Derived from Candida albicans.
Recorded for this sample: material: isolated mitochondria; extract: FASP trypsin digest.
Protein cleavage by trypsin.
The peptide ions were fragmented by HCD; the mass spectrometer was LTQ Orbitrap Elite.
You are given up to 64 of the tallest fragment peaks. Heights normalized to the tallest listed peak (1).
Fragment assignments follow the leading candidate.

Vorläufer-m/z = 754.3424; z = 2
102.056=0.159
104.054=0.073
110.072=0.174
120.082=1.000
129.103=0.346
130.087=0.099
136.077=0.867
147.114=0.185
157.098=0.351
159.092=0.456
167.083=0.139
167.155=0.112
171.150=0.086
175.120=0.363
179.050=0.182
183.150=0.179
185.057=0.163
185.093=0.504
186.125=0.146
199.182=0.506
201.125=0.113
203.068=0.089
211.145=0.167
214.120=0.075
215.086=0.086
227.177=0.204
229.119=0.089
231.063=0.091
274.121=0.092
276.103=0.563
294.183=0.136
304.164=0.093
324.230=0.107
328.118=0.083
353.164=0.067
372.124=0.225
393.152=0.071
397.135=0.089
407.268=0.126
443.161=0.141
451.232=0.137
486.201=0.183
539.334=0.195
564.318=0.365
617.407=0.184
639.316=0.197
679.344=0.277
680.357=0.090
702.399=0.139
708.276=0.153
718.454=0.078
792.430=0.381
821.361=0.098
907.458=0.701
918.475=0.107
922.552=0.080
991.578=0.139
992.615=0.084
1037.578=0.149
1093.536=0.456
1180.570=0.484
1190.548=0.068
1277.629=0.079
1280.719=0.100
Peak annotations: 102.06 is immonium E; 120.08 is immonium F; 159.09 is immonium W; 175.12 is y1; 203.07 is a2; 231.06 is b2; 304.16 is y2; 328.12 is b3; 397.14 is b4-H2O; 451.23 is y3; 486.20 is internal DPSW; 564.32 is y4; 639.32 is y10²⁺; 679.34 is y5; 792.43 is y6; 907.46 is y7; 1093.54 is y8; 1180.57 is y9; 1277.63 is y10
Proposed sequence: DDPSWDLDLFER [confident]
Molecular formula: C67H94N16O24
Intensity explained: 41%
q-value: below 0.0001
Protein match: pH-responsive protein 2 (PHR2, O13318)
Position in protein: 126-137
Neutral mass: 1506.670 Da
Order not fixed by the main ion series: none